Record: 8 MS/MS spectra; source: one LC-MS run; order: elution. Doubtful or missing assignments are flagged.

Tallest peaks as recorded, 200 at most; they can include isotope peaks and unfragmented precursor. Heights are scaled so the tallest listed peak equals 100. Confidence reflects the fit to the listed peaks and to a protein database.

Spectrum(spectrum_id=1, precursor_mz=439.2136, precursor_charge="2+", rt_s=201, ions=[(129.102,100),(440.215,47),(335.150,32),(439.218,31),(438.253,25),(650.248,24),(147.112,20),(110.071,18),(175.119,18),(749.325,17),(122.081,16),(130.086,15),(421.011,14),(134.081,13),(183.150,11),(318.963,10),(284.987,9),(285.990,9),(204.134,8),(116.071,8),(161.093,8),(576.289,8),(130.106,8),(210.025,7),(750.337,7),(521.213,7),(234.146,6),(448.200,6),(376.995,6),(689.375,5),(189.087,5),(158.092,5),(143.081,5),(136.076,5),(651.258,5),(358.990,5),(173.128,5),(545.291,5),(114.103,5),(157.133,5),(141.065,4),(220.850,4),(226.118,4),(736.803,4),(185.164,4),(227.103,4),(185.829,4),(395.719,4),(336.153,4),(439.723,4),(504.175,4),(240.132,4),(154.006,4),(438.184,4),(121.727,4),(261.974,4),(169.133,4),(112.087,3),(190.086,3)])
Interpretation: KVEADC[+57.0215]R (strong)
Modifications: carbamidomethylation on C6
Backbone bonds with an ion: 5 of 6
Observed mass: 876.413 Da
Order not shown by the fragments: A4-D5
Fragment ions: {"112.09": "R-NH3 immonium", "158.09": "y1-NH3", "175.12": "y1", "335.15": "y2", "336.15": "y2 13C", "521.21": "y4", "650.25": "y5", "651.26": "y5 13C", "749.33": "y6"}

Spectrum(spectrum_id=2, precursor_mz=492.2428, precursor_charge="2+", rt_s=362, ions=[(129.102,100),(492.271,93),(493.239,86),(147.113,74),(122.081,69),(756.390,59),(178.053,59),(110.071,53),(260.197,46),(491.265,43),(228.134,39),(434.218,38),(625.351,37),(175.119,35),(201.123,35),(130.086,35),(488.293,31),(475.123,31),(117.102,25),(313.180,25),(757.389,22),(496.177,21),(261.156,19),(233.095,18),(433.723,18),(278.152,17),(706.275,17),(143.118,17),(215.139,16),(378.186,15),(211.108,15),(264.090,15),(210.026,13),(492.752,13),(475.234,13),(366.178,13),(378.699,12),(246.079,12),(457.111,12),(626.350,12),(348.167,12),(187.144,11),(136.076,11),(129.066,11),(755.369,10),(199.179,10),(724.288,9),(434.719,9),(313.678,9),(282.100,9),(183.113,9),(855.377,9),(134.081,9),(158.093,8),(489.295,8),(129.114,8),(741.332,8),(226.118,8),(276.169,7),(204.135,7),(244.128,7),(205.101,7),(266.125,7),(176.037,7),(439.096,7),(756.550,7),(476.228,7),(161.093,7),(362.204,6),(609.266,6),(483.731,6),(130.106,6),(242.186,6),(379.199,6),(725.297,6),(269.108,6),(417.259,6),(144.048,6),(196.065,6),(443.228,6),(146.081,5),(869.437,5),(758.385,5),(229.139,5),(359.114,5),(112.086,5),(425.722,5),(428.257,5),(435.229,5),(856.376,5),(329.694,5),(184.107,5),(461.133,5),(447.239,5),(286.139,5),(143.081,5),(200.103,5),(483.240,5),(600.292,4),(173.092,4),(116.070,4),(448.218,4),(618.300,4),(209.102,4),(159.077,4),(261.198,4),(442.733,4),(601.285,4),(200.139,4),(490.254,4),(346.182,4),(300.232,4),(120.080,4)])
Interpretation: EVHQDDIK (strong)
Modifications: none
Backbone bonds with an ion: 6 of 7
Observed mass: 982.471 Da
Order not shown by the fragments: E1-V2
Fragment ions: {"110.07": "H immonium", "129.10": "y1-H2O", "130.09": "y1-NH3", "130.11": "y1-H2O 13C", "147.11": "y1", "201.12": "a2", "211.11": "b2-H2O", "242.19": "y2-H2O", "260.20": "y2", "261.20": "y2 13C", "348.17": "b3-H2O", "366.18": "b3", "378.19": "y6 2+", "476.23": "b4-H2O", "483.24": "p-H2O 2+", "483.73": "p-NH3 2+", "490.25": "y4", "496.18": "int. HQDD", "600.29": "y5-H2O", "601.29": "y5-NH3", "609.27": "b5", "618.30": "y5", "706.28": "b6-H2O", "724.29": "b6", "725.30": "b6 13C", "755.37": "y6"}

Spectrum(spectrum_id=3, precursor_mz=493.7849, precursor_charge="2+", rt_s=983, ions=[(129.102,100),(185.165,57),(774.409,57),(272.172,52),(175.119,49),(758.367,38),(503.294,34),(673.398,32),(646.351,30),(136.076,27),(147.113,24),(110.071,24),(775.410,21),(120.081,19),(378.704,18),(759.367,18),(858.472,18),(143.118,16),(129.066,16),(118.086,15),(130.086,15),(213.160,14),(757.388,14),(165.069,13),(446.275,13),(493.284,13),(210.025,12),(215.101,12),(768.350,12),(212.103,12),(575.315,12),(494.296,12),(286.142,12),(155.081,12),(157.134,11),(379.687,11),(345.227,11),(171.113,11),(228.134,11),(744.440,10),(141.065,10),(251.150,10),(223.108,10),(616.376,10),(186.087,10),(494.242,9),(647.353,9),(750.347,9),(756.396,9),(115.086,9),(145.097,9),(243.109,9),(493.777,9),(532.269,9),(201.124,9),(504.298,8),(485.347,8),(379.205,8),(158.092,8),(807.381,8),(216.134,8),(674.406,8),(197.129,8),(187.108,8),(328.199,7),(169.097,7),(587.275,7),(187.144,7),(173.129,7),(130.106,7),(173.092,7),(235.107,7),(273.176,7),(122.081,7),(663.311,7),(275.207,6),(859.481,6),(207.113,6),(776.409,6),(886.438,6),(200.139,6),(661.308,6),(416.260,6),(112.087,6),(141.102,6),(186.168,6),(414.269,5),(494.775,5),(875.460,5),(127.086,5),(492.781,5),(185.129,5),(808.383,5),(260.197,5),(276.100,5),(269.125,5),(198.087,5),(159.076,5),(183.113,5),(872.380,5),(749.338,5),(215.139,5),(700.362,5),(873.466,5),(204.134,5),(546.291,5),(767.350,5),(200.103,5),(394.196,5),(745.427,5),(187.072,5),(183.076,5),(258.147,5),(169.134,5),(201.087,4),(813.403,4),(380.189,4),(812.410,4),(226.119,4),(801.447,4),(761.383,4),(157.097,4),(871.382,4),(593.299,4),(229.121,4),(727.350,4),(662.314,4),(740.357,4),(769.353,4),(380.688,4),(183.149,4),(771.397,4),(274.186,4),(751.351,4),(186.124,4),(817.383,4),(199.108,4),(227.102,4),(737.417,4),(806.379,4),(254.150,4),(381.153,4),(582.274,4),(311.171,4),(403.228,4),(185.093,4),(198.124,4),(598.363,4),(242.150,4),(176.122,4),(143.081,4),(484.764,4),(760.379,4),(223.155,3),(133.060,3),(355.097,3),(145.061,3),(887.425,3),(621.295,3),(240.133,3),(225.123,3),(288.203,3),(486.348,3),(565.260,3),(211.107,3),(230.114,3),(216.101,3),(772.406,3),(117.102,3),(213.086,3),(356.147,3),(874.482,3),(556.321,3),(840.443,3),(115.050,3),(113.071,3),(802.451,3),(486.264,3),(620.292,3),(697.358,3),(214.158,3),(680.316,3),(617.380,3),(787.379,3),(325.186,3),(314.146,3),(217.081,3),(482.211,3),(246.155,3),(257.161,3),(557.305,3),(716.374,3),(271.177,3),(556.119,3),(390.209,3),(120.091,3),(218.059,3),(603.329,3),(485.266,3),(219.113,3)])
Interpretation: LVQAETGIR (very strong)
Modifications: none
Backbone bonds with an ion: 7 of 8
Observed mass: 985.555 Da
Order not shown by the fragments: L1-V2
Fragment ions: {"112.09": "R-NH3 immonium", "158.09": "y1-NH3", "175.12": "y1", "176.12": "y1 13C", "185.17": "a2", "186.17": "a2 13C", "213.16": "b2", "271.18": "y2-NH3", "288.20": "y2", "328.20": "y3-NH3", "345.23": "y3", "378.70": "y7-H2O 2+", "379.21": "y7-H2O 2+ 13C", "446.28": "y4", "557.31": "y5-H2O", "575.32": "y5", "646.35": "y6", "647.35": "y6 13C", "756.40": "y7-H2O", "757.39": "y7-NH3", "774.41": "y7", "775.41": "y7 13C", "776.41": "y7 13C2"}

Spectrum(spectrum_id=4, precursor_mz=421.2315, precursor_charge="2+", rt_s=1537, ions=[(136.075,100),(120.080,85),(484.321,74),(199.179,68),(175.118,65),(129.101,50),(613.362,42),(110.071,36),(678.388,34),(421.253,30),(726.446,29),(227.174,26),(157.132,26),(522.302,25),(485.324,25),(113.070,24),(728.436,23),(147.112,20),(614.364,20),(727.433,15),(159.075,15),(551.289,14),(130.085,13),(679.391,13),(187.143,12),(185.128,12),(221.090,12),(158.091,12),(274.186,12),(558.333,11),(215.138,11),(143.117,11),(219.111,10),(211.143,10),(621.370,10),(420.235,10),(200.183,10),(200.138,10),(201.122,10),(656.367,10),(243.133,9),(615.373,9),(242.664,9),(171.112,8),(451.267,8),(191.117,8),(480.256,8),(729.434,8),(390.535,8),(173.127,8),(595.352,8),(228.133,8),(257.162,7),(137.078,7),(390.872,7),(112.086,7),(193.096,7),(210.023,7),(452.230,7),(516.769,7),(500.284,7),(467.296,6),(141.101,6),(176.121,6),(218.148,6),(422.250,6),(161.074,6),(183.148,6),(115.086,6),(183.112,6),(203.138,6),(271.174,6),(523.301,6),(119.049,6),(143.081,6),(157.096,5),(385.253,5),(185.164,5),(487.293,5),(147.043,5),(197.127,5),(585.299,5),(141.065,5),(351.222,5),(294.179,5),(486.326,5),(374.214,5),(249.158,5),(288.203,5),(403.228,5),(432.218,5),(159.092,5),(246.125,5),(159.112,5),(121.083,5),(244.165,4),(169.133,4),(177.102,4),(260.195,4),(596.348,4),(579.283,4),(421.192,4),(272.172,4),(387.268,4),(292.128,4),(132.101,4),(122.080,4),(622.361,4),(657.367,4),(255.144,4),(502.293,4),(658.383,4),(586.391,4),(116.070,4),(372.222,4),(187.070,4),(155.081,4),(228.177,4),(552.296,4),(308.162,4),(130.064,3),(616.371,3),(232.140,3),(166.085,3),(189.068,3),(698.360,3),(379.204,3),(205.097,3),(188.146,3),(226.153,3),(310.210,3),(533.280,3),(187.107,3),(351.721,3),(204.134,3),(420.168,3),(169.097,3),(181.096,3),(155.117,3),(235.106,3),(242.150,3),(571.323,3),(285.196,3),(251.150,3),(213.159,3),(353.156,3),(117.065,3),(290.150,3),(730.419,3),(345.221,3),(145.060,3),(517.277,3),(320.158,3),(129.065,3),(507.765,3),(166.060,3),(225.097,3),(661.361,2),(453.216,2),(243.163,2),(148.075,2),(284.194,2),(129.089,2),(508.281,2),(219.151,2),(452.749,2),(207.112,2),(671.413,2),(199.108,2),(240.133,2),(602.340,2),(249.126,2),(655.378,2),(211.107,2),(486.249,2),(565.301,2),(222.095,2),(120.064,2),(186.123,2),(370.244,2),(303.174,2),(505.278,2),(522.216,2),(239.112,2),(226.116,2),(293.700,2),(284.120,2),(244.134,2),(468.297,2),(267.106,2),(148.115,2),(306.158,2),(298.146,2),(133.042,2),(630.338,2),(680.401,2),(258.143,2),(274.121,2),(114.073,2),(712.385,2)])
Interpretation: YGVAYLR (strong)
Modifications: none
Backbone bonds with an ion: 6 of 6
Observed mass: 840.448 Da
Order not shown by the fragments: none
Fragment ions: {"112.09": "R-NH3 immonium", "136.08": "Y immonium", "137.08": "Y immonium 13C", "158.09": "y1-NH3", "175.12": "y1", "176.12": "y1 13C", "193.10": "a2", "221.09": "b2", "222.10": "b2 13C", "228.13": "int. GVA", "271.17": "y2-NH3", "288.20": "y2", "320.16": "b3", "451.27": "y3", "505.28": "y4-NH3", "522.30": "y4", "523.30": "y4 13C", "621.37": "y5", "661.36": "y6-NH3", "678.39": "y6", "679.39": "y6 13C"}

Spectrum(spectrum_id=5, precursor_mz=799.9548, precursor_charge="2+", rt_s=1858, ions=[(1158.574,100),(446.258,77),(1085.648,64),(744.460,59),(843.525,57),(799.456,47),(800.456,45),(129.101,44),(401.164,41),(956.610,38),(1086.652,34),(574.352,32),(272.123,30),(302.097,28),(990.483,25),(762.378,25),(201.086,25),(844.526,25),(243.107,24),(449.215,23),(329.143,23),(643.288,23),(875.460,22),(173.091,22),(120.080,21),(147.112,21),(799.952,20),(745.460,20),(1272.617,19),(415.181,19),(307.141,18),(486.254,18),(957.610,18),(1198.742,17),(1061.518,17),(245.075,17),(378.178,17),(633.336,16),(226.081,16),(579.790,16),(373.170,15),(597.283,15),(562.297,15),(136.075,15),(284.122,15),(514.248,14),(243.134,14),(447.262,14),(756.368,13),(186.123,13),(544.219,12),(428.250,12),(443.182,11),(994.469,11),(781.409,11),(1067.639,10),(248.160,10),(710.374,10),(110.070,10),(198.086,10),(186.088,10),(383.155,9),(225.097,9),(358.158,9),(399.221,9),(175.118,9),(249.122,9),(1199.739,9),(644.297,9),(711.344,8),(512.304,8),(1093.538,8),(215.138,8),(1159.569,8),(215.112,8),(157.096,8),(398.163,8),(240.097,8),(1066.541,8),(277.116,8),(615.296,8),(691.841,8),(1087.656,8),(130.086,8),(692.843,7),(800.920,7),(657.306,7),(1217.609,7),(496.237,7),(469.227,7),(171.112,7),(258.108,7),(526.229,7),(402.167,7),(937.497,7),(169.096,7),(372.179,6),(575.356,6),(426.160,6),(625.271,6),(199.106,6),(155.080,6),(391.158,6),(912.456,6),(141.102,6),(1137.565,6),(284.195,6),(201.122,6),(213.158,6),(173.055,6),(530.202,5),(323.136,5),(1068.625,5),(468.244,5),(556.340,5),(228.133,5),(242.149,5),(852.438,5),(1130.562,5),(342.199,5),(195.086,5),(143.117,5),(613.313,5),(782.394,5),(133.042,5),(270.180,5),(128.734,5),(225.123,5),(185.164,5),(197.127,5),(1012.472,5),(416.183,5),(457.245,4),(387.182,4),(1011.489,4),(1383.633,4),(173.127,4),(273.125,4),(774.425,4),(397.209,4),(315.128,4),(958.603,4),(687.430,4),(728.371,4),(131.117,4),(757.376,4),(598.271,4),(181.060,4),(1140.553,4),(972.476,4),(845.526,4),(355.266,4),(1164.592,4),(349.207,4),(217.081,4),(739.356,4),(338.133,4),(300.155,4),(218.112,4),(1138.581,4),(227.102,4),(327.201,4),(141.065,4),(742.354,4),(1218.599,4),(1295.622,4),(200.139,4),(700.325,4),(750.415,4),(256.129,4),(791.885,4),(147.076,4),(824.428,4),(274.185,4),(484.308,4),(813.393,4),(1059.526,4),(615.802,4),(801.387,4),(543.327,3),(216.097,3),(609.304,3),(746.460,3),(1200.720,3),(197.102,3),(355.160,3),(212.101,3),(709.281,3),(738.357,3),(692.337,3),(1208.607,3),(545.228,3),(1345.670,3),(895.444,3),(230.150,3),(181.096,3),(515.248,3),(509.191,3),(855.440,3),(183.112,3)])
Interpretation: AEEAIELAGSLLARR (weak)
Observed mass: 1597.895 Da
Fragment ions: {"173.09": "a2", "175.12": "y1", "198.09": "int. AGS-H2O", "201.09": "b2", "216.10": "int. AGS", "242.15": "int. LAG", "373.17": "a4", "383.16": "b4-H2O", "401.16": "b4", "402.17": "b4 13C", "486.25": "a5", "496.24": "b5-H2O", "514.25": "b5", "515.25": "b5 13C", "543.33": "y10 2+", "615.30": "a6", "625.27": "b6-H2O", "643.29": "b6", "644.30": "b6 13C", "738.36": "b7-H2O", "756.37": "b7", "757.38": "b7 13C", "843.53": "y8", "844.53": "y8 13C", "845.53": "y8 13C2", "956.61": "y9", "957.61": "y9 13C", "1066.54": "b11-H2O", "1067.64": "y10-H2O", "1068.63": "y10-NH3", "1085.65": "y10", "1086.65": "y10 13C", "1087.66": "y10 13C2", "1198.74": "y11", "1199.74": "y11 13C"}

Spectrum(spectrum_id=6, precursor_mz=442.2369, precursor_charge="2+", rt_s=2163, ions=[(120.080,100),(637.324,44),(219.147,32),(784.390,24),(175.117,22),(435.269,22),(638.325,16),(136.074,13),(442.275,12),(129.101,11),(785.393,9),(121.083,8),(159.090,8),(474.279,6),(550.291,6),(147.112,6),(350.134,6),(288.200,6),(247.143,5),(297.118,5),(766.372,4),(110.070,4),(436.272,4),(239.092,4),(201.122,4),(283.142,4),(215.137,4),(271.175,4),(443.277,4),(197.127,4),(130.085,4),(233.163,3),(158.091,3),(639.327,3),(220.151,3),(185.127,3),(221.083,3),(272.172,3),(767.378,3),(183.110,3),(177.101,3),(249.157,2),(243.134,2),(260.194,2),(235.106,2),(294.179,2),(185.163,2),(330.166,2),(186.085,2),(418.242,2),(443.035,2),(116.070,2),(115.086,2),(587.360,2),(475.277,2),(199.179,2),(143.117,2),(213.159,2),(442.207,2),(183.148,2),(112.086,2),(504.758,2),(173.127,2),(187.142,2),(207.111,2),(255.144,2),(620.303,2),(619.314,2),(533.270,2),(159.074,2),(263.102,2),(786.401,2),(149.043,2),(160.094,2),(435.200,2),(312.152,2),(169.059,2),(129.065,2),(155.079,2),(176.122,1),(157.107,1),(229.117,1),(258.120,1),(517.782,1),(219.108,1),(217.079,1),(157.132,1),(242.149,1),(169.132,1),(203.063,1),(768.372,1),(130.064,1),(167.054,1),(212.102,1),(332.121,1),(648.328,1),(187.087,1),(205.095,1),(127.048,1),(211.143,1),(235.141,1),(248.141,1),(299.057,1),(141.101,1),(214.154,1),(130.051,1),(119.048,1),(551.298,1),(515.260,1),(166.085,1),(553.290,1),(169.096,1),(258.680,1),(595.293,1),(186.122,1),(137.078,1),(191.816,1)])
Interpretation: VFSDFLR (very strong)
Modifications: none
Backbone bonds with an ion: 6 of 6
Observed mass: 882.459 Da
Order not shown by the fragments: none
Fragment ions: {"112.09": "R-NH3 immonium", "120.08": "F immonium", "121.08": "F immonium 13C", "157.11": "y1-H2O", "158.09": "y1-NH3", "175.12": "y1", "176.12": "y1 13C", "203.06": "int. SD", "207.11": "int. FS-CO", "219.15": "a2", "220.15": "a2 13C", "235.11": "int. FS", "247.14": "b2", "263.10": "int. DF", "271.18": "y2-NH3", "288.20": "y2", "332.12": "int. FSD-H2O", "350.13": "int. FSD", "418.24": "y3-NH3", "435.27": "y3", "436.27": "y3 13C", "533.27": "y4-NH3", "550.29": "y4", "551.30": "y4 13C", "619.31": "y5-H2O", "620.30": "y5-NH3", "637.32": "y5", "638.33": "y5 13C", "639.33": "y5 13C2", "784.39": "y6", "785.39": "y6 13C", "786.40": "y6 13C2"}

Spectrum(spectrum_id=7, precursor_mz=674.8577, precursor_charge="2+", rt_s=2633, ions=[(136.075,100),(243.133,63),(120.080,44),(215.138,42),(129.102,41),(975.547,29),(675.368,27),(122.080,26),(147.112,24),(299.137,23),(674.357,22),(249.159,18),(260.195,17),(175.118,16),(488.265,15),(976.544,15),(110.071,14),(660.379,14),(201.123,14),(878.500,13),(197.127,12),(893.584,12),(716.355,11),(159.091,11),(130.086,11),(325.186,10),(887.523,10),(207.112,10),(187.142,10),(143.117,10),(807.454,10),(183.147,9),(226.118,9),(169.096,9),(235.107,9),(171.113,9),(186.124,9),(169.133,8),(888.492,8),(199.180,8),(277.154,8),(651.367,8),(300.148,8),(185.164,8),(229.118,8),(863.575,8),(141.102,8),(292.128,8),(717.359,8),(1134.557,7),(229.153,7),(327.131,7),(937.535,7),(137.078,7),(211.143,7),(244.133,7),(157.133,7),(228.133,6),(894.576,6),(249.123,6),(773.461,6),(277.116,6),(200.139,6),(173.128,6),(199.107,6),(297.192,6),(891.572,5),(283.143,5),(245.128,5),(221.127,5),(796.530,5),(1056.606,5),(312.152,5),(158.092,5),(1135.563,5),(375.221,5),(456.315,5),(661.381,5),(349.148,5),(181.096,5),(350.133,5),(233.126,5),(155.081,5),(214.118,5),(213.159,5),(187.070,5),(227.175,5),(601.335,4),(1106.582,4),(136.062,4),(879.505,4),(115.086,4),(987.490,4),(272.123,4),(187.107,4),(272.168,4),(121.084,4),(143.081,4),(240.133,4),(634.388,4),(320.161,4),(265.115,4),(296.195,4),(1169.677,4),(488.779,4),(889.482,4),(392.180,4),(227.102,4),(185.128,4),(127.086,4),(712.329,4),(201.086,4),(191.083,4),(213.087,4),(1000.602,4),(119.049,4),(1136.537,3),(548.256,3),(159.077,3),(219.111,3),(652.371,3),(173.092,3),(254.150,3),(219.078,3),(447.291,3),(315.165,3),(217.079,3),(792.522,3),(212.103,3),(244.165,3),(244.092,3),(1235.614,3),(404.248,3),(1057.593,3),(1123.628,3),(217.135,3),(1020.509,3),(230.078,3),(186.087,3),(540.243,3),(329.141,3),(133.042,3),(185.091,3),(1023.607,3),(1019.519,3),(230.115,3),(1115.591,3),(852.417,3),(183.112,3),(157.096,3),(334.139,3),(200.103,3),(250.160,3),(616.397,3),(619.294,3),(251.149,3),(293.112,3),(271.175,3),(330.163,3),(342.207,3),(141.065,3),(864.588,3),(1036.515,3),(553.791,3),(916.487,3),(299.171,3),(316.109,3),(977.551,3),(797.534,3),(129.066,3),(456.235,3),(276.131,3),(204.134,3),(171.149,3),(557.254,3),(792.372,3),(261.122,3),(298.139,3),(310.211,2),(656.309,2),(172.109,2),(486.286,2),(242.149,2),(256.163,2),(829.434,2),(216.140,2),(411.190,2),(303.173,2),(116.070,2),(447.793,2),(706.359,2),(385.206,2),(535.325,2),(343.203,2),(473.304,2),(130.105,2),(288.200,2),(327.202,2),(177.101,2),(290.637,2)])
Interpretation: IEMPAGVYIDIK (strong)
Modifications: none
Backbone bonds with an ion: 9 of 11
Observed mass: 1347.701 Da
Order not shown by the fragments: G6-V7, Y8-I9
Fragment ions: {"129.10": "y1-H2O", "130.09": "y1-NH3", "130.11": "y1-H2O 13C", "136.08": "Y immonium", "137.08": "Y immonium 13C", "147.11": "y1", "215.14": "a2", "216.14": "a2 13C", "226.12": "int. PAG", "228.13": "int. AGV", "243.13": "b2", "260.20": "y2", "320.16": "int. GVY", "325.19": "int. PAGV", "375.22": "y3", "392.18": "int. YID", "553.79": "y10 2+", "601.34": "int. PAGVYI", "651.37": "y5", "652.37": "y5 13C", "807.45": "y7", "878.50": "y8", "879.51": "y8 13C", "975.55": "y9", "976.54": "y9 13C", "977.55": "y9 13C2", "1106.58": "y10", "1235.61": "y11"}

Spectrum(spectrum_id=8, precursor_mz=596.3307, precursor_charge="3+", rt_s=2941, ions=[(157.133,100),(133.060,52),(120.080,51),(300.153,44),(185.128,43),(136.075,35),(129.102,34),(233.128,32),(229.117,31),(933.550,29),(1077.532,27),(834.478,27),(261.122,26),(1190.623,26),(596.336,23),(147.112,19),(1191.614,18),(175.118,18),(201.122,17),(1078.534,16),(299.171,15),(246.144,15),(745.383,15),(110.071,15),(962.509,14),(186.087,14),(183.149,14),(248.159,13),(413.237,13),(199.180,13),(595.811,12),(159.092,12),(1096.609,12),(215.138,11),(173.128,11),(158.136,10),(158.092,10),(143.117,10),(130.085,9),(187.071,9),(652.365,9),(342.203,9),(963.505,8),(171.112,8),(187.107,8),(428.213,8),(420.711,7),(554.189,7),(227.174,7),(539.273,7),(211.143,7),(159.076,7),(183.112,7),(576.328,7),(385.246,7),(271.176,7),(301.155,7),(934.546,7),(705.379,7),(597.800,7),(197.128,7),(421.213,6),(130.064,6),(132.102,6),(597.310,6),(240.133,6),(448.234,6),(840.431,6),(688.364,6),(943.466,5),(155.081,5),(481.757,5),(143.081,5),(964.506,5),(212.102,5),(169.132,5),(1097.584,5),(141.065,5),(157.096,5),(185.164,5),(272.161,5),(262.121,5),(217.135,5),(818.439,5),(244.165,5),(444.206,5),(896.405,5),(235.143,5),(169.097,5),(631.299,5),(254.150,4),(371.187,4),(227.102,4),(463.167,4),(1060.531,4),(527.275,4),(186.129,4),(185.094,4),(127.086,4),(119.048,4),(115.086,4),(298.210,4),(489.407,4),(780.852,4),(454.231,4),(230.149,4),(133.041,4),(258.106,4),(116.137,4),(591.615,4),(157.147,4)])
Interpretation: not identified
Observed mass: 1785.970 Da

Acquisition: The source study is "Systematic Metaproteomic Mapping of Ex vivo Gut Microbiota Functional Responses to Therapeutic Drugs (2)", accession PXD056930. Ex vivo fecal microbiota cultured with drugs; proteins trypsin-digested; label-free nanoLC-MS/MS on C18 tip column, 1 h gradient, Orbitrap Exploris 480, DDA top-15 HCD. Conditions of this sample: organism: human gut metagenome; material: feces (ex vivo cultured gut microbiota). Peptides were produced with trypsin as the protease. Fragment spectra were generated by HCD and measured on Orbitrap Exploris 480.